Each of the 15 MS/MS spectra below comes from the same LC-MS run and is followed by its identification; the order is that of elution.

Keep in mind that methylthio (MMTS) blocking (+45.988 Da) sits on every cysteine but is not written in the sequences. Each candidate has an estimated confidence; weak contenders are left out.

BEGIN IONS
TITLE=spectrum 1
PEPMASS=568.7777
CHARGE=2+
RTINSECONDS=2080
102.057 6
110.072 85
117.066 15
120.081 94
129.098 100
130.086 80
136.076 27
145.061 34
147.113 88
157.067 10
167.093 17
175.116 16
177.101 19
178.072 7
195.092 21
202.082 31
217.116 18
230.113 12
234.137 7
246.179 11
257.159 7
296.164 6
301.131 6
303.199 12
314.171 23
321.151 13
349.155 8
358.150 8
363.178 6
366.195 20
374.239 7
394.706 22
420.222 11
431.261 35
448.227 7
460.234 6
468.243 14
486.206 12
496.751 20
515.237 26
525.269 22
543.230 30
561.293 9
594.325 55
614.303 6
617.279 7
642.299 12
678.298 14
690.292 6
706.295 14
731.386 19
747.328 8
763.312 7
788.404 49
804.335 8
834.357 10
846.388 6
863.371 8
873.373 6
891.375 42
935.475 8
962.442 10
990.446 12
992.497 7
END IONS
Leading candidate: SGGFGHYGAGVK
Conf.: 99%
Lower-ranked matches: nothing close
Formula: C51H73N15O15
Theoretical neutral mass: 1135.5411 Da
Explained intensity: 71%
Order taken from the database: none
Assigned peaks:
m/z 110.072: imm H
m/z 117.066: a2
m/z 120.081: imm F
m/z 130.086: y1-NH3
m/z 136.076: imm Y
m/z 145.061: b2
m/z 147.113: y1
m/z 202.082: b3
m/z 246.179: y2
m/z 301.131: HY internal
m/z 303.199: y3
m/z 349.155: b4
m/z 358.150: GHY internal
m/z 366.195: y7(2+)
m/z 374.239: y4
m/z 394.706: y8(2+)
m/z 431.261: y5
m/z 468.243: y9(2+)
m/z 496.751: y10(2+)
m/z 515.237: a6
m/z 525.269: y11(2+)
m/z 543.230: b6
m/z 594.325: y6
m/z 678.298: a7
m/z 706.295: b7
m/z 731.386: y7
m/z 763.312: b8
m/z 788.404: y8
m/z 834.357: b9
m/z 873.373: b10-H2O
m/z 891.375: b10
m/z 935.475: y9
m/z 962.442: a11
m/z 990.446: b11
m/z 992.497: y10

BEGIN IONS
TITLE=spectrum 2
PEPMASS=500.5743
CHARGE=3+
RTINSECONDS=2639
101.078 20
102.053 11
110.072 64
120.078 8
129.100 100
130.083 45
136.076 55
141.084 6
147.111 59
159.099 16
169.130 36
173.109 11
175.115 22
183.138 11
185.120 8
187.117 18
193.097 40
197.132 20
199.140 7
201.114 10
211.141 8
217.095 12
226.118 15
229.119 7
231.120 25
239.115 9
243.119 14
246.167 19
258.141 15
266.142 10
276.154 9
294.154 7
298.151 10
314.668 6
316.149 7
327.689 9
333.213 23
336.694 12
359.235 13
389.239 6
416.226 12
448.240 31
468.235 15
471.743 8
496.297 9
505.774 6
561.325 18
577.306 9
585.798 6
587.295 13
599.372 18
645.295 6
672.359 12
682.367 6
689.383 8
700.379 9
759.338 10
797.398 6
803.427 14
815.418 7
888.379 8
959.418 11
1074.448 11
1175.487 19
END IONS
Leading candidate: KPVTDAENCHLAR
Conf.: 90%
Lower-ranked matches: nothing close
Formula: C61H102N20O20S2
Theoretical neutral mass: 1498.7021 Da
Explained intensity: 14%
From protein: Serotransferrin (TF, Q29443)
Taxon: Bos taurus
Order taken from the database: K1-V3, L11-R13
Assigned peaks:
m/z 110.072: imm H
m/z 359.235: y3
m/z 496.297: y4
m/z 645.295: y5
m/z 759.338: y6
m/z 888.379: y7
m/z 959.418: y8
m/z 1074.448: y9
m/z 1175.487: y10

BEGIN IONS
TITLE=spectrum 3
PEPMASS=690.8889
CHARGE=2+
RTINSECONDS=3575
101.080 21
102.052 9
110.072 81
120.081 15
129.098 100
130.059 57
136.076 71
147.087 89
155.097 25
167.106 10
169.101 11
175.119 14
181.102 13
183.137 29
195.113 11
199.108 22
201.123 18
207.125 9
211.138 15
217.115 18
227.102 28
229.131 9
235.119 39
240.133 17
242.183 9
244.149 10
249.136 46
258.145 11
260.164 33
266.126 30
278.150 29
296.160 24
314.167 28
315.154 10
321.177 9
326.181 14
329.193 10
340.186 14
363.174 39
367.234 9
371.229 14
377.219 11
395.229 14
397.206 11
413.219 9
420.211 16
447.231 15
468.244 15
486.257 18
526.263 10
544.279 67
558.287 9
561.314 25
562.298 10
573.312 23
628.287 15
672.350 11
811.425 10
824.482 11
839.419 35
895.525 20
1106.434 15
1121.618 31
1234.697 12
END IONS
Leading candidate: KEIKPLDAPEIQ
Conf.: 90%
Lower-ranked matches: nothing close
Formula: C62H105N15O20
Theoretical neutral mass: 1379.7660 Da
Explained intensity: 14%
From protein: Small ribosomal subunit protein bS6 (rpsF, A8FMC3)
Taxon: Campylobacter jejuni
Order taken from the database: K1-E2, K4-D7, P9-E10
Assigned peaks:
m/z 240.133: b2-H2O
m/z 258.145: b2
m/z 260.164: y2
m/z 371.229: b3
m/z 468.244: y4-H2O
m/z 486.257: y4
m/z 561.314: b10(2+)
m/z 824.482: b7
m/z 895.525: b8
m/z 1121.618: b10
m/z 1234.697: b11

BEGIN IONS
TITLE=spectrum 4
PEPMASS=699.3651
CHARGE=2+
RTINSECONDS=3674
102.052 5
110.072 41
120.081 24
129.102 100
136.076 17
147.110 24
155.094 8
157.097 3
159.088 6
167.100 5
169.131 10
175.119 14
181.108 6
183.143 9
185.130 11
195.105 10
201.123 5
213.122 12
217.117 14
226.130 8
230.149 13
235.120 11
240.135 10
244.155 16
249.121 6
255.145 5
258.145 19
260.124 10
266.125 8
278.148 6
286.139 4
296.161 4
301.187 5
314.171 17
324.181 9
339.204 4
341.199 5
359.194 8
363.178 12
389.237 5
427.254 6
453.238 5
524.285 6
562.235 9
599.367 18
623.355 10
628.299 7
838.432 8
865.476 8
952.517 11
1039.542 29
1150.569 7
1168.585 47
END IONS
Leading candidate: TKESSLEVFTTR
Conf.: 99%
Lower-ranked matches: nothing close
Formula: C60H100N16O22
Theoretical neutral mass: 1396.7198 Da
Explained intensity: 28%
From protein: Leucine--tRNA ligase (leuS, A8FME4)
Taxon: Campylobacter jejuni
Order taken from the database: T1-K2, L6-E7, F9-T11
Assigned peaks:
m/z 120.081: imm F
m/z 175.119: y1
m/z 213.122: b2-NH3
m/z 230.149: b2
m/z 359.194: b3
m/z 524.285: y4
m/z 623.355: y5
m/z 865.476: y7
m/z 952.517: y8
m/z 1039.542: y9
m/z 1150.569: y10-H2O
m/z 1168.585: y10

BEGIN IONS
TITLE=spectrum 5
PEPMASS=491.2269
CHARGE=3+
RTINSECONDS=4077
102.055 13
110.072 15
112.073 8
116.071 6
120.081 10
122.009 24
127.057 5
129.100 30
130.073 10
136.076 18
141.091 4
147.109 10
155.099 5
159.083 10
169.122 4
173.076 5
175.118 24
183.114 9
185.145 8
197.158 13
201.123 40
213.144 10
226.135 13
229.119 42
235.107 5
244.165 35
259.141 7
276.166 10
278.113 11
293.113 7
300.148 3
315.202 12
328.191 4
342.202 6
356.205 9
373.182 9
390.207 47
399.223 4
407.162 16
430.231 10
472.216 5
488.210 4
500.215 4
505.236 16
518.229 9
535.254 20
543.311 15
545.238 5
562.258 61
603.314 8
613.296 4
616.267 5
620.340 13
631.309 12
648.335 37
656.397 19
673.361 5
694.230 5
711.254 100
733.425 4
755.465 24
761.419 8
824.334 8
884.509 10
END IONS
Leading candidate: KNYELLCGDNTR
Conf.: 99%
Lower-ranked matches: nothing close
Formula: C60H98N18O21S2
Theoretical neutral mass: 1470.6595 Da
Explained intensity: 49%
From protein: Serotransferrin (TF, Q29443)
Taxon: Bos taurus
Order taken from the database: K1-E4
Assigned peaks:
m/z 102.055: imm E
m/z 130.073: y2-NH3(2+)
m/z 136.076: imm Y
m/z 175.118: y1
m/z 259.141: y2-NH3
m/z 276.166: y2
m/z 278.113: NY internal
m/z 293.113: YE internal
m/z 373.182: y3-NH3
m/z 390.207: y3
m/z 488.210: y4-NH3
m/z 505.236: y4
m/z 518.229: b4-NH3
m/z 535.254: b4
m/z 562.258: y5
m/z 620.340: a5
m/z 631.309: b5-NH3
m/z 648.335: b5
m/z 694.230: y6-NH3
m/z 711.254: y6
m/z 733.425: a6
m/z 761.419: b6
m/z 824.334: y7

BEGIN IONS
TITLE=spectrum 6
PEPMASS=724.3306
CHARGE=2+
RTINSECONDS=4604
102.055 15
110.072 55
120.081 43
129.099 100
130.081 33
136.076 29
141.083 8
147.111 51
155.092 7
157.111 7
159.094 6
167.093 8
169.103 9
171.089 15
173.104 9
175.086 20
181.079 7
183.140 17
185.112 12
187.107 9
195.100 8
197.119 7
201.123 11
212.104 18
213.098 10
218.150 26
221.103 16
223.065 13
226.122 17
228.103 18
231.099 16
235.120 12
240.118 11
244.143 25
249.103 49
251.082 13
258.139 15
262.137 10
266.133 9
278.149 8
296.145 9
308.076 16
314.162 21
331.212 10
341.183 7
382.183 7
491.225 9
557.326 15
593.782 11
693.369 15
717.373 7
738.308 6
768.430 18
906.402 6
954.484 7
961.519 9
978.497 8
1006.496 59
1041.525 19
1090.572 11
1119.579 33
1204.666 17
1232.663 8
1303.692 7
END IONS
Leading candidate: TCGVSGEPNPLAEK
Conf.: 90%
Lower-ranked matches: nothing close
Formula: C59H98N16O22S2
Theoretical neutral mass: 1446.6483 Da
Explained intensity: 13%
Order taken from the database: T1-G3, G6-E7, P8-N9, P10-E13
Assigned peaks:
m/z 102.055: imm E
m/z 147.111: y1
m/z 308.076: b3
m/z 557.326: y5
m/z 768.430: y7
m/z 954.484: y9
m/z 1041.525: y10

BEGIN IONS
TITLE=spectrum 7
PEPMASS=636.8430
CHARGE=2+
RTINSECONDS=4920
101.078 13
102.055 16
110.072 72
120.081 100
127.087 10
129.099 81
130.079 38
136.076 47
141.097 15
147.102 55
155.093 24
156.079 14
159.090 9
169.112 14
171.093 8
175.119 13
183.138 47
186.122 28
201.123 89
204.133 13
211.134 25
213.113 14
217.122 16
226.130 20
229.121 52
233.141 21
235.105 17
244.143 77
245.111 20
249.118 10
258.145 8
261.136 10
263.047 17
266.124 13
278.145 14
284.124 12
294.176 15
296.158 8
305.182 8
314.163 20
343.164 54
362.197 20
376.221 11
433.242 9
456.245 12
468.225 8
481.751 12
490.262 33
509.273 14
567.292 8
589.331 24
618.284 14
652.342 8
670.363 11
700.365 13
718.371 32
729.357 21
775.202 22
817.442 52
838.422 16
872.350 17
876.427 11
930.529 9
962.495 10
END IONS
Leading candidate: DLNIVEVGAGTGK
Conf.: 99%
Lower-ranked matches: nothing close
Formula: C54H93N15O20
Theoretical neutral mass: 1271.6721 Da
Explained intensity: 30%
Order taken from the database: D1-L2, G12-K13
Assigned peaks:
m/z 102.055: imm E
m/z 186.122: y2-H2O
m/z 201.123: a2
m/z 204.133: y2
m/z 229.121: b2
m/z 305.182: y3
m/z 343.164: b3
m/z 362.197: y4
m/z 433.242: y5
m/z 456.245: b4
m/z 490.262: y6
m/z 589.331: y7
m/z 700.365: y8-H2O
m/z 718.371: y8
m/z 817.442: y9
m/z 930.529: y10

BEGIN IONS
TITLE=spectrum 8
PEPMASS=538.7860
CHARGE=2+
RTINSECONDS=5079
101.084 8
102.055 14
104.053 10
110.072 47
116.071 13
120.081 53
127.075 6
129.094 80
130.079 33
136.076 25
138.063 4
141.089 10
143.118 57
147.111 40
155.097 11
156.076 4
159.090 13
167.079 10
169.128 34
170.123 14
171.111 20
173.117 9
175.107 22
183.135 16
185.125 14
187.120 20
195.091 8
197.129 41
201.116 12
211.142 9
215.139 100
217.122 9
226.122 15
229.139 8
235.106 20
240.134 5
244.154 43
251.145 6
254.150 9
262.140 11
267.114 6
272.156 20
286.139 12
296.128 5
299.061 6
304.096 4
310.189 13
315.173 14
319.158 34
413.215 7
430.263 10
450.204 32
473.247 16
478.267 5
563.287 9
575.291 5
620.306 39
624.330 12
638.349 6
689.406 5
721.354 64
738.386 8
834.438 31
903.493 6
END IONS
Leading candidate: EIITGLMGDK
Conf.: 99%
Lower-ranked matches: nothing close
Formula: C46H81N11O16S
Theoretical neutral mass: 1075.5583 Da
Explained intensity: 31%
Order taken from the database: E1-I2
Assigned peaks:
m/z 102.055: a1
m/z 104.053: imm M
m/z 147.111: y1
m/z 215.139: a2
m/z 262.140: y2
m/z 304.096: MGD internal
m/z 319.158: y3
m/z 450.204: y4
m/z 563.287: y5
m/z 620.306: y6
m/z 721.354: y7
m/z 834.438: y8

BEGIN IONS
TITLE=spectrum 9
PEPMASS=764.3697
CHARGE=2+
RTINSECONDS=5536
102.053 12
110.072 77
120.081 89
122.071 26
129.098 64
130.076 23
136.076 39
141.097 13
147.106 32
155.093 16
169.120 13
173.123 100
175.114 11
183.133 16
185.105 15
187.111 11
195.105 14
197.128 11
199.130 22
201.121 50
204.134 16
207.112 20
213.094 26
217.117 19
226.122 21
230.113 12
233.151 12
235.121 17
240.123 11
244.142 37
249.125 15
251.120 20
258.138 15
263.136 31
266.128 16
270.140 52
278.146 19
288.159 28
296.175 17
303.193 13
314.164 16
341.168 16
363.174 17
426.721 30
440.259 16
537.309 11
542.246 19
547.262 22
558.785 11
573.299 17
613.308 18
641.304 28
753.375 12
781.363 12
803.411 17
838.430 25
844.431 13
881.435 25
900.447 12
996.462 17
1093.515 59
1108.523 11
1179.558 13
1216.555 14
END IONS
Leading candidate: SISFPDGASYNIEK
Conf.: 90%
Lower-ranked matches: nothing close
Formula: C68H102N16O24
Theoretical neutral mass: 1526.7253 Da
Explained intensity: 21%
Order taken from the database: S1-I2, S3-F4, G7-A8, S9-K14
Assigned peaks:
m/z 102.053: imm E
m/z 120.081: imm F
m/z 136.076: imm Y
m/z 201.121: b2
m/z 547.262: y10(2+)
m/z 753.375: y6
m/z 881.435: y8
m/z 996.462: y9
m/z 1093.515: y10

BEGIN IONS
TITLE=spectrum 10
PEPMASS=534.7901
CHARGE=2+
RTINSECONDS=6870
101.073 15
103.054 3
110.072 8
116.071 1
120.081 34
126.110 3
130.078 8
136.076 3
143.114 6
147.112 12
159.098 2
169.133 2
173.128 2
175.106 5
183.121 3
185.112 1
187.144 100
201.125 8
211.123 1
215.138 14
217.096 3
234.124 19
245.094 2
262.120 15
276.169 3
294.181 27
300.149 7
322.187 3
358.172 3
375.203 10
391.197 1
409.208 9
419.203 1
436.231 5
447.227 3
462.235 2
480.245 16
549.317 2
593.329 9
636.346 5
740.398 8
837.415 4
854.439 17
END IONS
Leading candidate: TLNFIADFK
Conf.: 99%
Lower-ranked matches: nothing close
Formula: C51H77N11O14
Theoretical neutral mass: 1067.5651 Da
Explained intensity: 75%
From protein: Tungstate-binding protein TupA (tupA, Q0P885)
Taxon: Campylobacter jejuni
Order taken from the database: T1-L2
Assigned peaks:
m/z 120.081: imm F
m/z 147.112: y1
m/z 187.144: a2
m/z 215.138: b2
m/z 234.124: NF-CO internal
m/z 262.120: NF internal
m/z 276.169: y2-H2O
m/z 294.181: y2
m/z 375.203: LNF internal
m/z 391.197: y3-H2O
m/z 409.208: y3
m/z 447.227: FIAD internal
m/z 462.235: y4-H2O
m/z 480.245: y4
m/z 593.329: y5
m/z 740.398: y6
m/z 837.415: y7-NH3
m/z 854.439: y7

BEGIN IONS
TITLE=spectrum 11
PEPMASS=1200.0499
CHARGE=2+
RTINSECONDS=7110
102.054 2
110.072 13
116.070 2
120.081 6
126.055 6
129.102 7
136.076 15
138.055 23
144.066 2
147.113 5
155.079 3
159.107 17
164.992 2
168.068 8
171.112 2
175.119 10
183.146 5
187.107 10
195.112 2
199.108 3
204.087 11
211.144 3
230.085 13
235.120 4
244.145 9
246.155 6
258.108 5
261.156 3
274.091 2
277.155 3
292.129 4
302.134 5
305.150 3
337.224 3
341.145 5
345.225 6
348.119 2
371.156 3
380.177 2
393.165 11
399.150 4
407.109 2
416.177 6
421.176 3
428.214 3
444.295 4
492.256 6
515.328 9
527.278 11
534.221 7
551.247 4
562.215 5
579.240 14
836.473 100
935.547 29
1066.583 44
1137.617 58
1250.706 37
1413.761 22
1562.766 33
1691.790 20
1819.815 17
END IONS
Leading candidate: SVDDYQECYLAMVPSHAVVAR
Conf.: 90%
Lower-ranked matches: nothing close
Formula: C103H159N27O33S3
Theoretical neutral mass: 2398.0756 Da
Explained intensity: 66%
From protein: Serotransferrin (TF, Q29443)
Taxon: Bos taurus
Order taken from the database: S1-V2, D4-Q6, P14-H16
Assigned peaks:
m/z 102.054: imm E
m/z 110.072: imm H
m/z 136.076: imm Y
m/z 171.112: AV internal
m/z 175.119: y1
m/z 187.107: b2
m/z 246.155: y2
m/z 258.108: QE internal
m/z 277.155: YL internal
m/z 292.129: YQ internal
m/z 302.134: b3
m/z 345.225: y3
m/z 399.150: b4-H2O
m/z 444.295: y4
m/z 492.256: PSHAV internal
m/z 515.328: y5
m/z 562.215: b5-H2O
m/z 836.473: y8
m/z 935.547: y9
m/z 1066.583: y10
m/z 1137.617: y11
m/z 1250.706: y12
m/z 1413.761: y13
m/z 1562.766: y14
m/z 1691.790: y15

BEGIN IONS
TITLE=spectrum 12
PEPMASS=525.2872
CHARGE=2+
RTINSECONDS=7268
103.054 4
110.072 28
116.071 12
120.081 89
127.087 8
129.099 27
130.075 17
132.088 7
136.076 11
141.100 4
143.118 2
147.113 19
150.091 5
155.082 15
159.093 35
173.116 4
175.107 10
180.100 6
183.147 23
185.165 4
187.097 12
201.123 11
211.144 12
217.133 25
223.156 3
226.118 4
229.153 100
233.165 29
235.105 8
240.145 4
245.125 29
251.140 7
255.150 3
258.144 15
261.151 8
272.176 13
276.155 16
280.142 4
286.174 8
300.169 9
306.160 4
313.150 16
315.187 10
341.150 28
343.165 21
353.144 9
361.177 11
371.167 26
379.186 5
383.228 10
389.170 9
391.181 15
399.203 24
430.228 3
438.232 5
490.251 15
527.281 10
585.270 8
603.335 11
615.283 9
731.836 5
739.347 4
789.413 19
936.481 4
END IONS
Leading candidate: LFWLVDEK
Conf.: 99%
Lower-ranked matches: nothing close
Formula: C52H76N10O13
Theoretical neutral mass: 1048.5593 Da
Explained intensity: 29%
Order taken from the database: none
Assigned peaks:
m/z 120.081: imm F
m/z 147.113: y1
m/z 159.093: imm W
m/z 233.165: a2
m/z 258.144: y2-H2O
m/z 276.155: y2
m/z 391.181: y3
m/z 490.251: y4
m/z 603.335: y5
m/z 789.413: y6
m/z 936.481: y7

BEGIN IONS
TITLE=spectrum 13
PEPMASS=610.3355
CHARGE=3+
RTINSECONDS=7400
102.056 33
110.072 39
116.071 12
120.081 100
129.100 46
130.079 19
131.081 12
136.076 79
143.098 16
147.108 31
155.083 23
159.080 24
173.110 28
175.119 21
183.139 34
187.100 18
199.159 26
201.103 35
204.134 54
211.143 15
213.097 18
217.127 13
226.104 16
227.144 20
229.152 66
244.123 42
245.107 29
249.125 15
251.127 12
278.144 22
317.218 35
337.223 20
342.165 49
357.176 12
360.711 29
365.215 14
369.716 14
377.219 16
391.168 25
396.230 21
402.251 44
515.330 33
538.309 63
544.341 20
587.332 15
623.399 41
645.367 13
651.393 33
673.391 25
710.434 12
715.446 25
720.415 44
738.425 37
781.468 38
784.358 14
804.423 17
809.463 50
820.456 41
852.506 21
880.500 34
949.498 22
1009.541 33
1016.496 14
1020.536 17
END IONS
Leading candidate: RPGLGGISAAEFENILGK
Conf.: 99%
Lower-ranked matches: nothing close
Formula: C81H133N23O25
Theoretical neutral mass: 1827.9843 Da
Explained intensity: 46%
From protein: N-acetylneuraminate synthase (HS6.11, P0DY06)
Taxon: Campylobacter jejuni
Order taken from the database: R1-G6, N14-I15, G17-K18
Assigned peaks:
m/z 102.056: imm E
m/z 120.081: imm F
m/z 204.134: y2
m/z 317.218: y3
m/z 357.176: ENI internal
m/z 360.711: b8-H2O(2+)
m/z 369.716: b8(2+)
m/z 396.230: b9-H2O(2+)
m/z 538.309: b6
m/z 544.341: y5
m/z 623.399: a7
m/z 651.393: b7
m/z 673.391: y6
m/z 710.434: a8
m/z 720.415: b8-H2O
m/z 738.425: b8
m/z 781.468: a9
m/z 804.423: b16-H2O(2+)
m/z 809.463: b9
m/z 820.456: y7
m/z 852.506: a10
m/z 880.500: b10
m/z 949.498: y8
m/z 1009.541: b11
m/z 1020.536: y9

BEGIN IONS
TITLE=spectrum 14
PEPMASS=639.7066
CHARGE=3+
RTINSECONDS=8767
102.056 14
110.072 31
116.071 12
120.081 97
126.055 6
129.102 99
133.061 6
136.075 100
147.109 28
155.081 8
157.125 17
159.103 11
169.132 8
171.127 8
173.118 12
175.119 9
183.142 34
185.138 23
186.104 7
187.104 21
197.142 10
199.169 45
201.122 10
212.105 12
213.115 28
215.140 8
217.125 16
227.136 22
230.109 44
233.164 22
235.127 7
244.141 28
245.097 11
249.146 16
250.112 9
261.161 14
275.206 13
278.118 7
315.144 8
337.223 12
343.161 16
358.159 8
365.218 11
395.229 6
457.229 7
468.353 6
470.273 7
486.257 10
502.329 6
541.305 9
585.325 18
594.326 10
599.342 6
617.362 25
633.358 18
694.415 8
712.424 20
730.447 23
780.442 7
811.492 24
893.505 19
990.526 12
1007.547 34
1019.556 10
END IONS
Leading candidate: LIKIEDVVNYIDNLKK
Conf.: 99%
Lower-ranked matches: nothing close
Formula: C88H149N21O26
Theoretical neutral mass: 1916.0983 Da
Explained intensity: 40%
From protein: Acyl carrier protein (acpP, A8FKM8)
Taxon: Campylobacter jejuni
Order taken from the database: L1-I4, E5-D6, N13-L14
Assigned peaks:
m/z 102.056: imm E
m/z 129.102: y1-H2O
m/z 136.075: imm Y
m/z 169.132: b3-H2O(2+)
m/z 275.206: y2
m/z 343.161: IDN internal
m/z 358.159: IED internal
m/z 457.229: IEDV internal
m/z 468.353: b4
m/z 486.257: KIED internal
m/z 502.329: y4
m/z 585.325: b10-H2O(2+)
m/z 594.326: b10(2+)
m/z 599.342: y5-H2O
m/z 617.362: y5
m/z 694.415: b6-H2O
m/z 712.424: b6
m/z 730.447: y6
m/z 811.492: b7
m/z 893.505: y7
m/z 990.526: y8-NH3
m/z 1007.547: y8

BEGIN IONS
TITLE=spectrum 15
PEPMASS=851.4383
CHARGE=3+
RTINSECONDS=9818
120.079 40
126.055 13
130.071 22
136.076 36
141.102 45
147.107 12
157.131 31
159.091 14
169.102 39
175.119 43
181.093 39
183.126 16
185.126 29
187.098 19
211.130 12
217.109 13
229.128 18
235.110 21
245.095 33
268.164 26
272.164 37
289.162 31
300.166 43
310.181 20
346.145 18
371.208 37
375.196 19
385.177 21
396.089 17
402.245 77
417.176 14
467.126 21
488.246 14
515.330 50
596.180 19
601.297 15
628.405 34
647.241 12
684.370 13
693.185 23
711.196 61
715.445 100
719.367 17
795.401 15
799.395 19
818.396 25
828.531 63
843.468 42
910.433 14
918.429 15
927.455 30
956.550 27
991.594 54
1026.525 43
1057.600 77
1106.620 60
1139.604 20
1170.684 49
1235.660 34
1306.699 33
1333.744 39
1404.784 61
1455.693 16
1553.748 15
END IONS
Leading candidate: ALDFTAPAVLGNNEIVQDFNLYK
Conf.: 90%
Lower-ranked matches: nothing close
Formula: C117H178N28O36
Theoretical neutral mass: 2551.2959 Da
Explained intensity: 17%
Order taken from the database: A1-L2, D3-L10, G11-E14, F19-K23
Assigned peaks:
m/z 120.079: imm F
m/z 136.076: imm Y
m/z 157.131: a2
m/z 185.126: b2
m/z 272.164: a3
m/z 601.297: b6-H2O
m/z 684.370: y5
m/z 799.395: y6
m/z 910.433: y7-NH3
m/z 927.455: y7
m/z 1026.525: y8
m/z 1139.604: y9
m/z 1553.748: y13

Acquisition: Species sampled: Campylobacter jejuni subsp. jejuni 81116. Sample details: strain: 81116; genome: CP000814; material: cells; extract: periplasmic proteins (osmotic shock, TCA precipitation); medium: BHI with 5% fetal bovine serum; time: 16-18 h; setting: microaerobic, 37 °C. The proteins had been digested by trypsin. Instrument used: Q Exactive.